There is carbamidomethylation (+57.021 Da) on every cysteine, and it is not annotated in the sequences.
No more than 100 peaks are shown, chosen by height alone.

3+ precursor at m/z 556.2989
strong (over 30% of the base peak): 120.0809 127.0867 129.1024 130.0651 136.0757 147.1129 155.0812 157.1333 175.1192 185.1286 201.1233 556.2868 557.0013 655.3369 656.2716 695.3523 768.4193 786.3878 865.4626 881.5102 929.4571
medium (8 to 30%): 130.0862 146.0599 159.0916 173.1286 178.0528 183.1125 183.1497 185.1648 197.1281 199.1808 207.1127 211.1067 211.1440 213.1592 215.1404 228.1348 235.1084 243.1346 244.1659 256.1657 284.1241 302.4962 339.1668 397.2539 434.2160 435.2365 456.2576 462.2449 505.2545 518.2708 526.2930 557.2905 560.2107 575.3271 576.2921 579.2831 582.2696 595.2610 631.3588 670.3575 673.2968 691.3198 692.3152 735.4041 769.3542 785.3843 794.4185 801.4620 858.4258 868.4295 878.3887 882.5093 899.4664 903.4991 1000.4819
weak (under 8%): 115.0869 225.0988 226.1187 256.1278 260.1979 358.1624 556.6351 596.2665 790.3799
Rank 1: CKSSN[Ammonia-loss]LIILEEHLK
Confidence: 70%
Close rivals: anything else (30%)
Ions assigned: y1-H2O+ (129.1024), y1-NH3+ (130.0862), y1+ (147.1129), y2+ (260.1979), y3+ (397.2539), y4+ (526.2930), b5+ (560.2107), y5+ (655.3369), b6-NH3+ (656.2716), b6+ (673.2968), b12-H2O++ (695.3523), y6+ (768.4193), b7-NH3+ (769.3542), b7+ (786.3878), y7+ (881.5102), y7+ 13C (882.5093), b8+ (899.4664)

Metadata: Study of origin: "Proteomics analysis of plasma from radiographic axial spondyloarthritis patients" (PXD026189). Sample source (organism): Homo sapiens. Sample conditions: material: depleted plasma; treatment: adalimumab; clinical group: axial spondyloarthritis, non-responder. The protein sample was treated with trypsin for digestion. MS/MS acquired on Q Exactive HF.